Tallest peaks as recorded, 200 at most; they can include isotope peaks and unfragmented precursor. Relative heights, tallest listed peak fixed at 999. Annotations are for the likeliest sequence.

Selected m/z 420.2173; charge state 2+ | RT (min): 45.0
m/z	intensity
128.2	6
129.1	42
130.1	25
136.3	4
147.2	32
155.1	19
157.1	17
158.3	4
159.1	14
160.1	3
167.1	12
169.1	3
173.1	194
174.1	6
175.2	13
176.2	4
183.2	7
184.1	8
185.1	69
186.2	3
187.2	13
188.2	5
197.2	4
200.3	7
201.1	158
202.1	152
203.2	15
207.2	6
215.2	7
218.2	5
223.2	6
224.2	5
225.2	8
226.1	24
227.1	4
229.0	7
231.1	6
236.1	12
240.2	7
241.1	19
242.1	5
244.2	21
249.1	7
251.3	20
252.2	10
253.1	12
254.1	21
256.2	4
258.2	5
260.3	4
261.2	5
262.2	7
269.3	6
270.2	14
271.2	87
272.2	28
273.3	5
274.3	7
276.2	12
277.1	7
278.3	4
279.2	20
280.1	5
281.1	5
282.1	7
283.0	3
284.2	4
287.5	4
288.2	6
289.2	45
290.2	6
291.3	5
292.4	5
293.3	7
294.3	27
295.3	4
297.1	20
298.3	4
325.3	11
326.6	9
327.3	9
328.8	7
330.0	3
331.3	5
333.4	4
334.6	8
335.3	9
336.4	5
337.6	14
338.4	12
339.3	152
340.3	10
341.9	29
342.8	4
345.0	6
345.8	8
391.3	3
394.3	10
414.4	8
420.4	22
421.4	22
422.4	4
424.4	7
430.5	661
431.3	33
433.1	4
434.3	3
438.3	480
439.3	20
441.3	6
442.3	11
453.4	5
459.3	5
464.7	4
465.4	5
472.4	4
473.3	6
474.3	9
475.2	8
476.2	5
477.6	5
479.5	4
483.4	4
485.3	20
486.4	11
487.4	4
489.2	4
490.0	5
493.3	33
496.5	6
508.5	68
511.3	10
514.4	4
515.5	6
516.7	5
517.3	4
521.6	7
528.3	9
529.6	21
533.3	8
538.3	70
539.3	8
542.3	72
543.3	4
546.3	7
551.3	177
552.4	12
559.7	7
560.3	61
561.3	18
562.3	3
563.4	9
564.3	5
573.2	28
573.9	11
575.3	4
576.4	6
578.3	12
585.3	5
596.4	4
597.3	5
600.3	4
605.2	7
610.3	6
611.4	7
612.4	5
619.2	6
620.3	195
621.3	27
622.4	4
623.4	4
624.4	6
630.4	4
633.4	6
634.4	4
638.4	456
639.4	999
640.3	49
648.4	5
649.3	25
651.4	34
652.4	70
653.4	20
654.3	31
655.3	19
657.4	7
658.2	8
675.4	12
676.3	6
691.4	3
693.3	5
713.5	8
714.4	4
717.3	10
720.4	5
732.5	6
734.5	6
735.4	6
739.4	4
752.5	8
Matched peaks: 147.2 (y1 +K), 294.3 (y2 +F), 438.3 (y4 +GS), 551.3 (y5 +I), 638.4 (y6 +S), 202.1 (b2 +SN), 289.2 (b3 +S), 129.1 (y1-H2O), 620.3 (y6-H2O), 185.1 (b2-NH3), 271.2 (b3-H2O), 439.3 (y4 isotope), 552.4 (y5 isotope)
Best match: SNSIGSFK (prob. 0.98)
Cleavages seen: 5 of 7; Source protein: Putative glutamate--cysteine ligase 2 (Bd2263, Q6MKW4); Residues: 215-222; Measured neutral mass: 838.420 Da

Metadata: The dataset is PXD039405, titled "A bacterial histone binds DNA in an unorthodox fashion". Sample conditions: organism: Bdellovibrio bacteriovorus; material: cells; extract: sucrose gradient top fraction (soluble cytosolic proteins); method: LTQ Orbitrap Velos, CID, 120 min stepped gradient. The sample was digested using trypsin. Fragmentation method: CID. Fragments were measured at unit resolution, so match them within 0.5 m/z.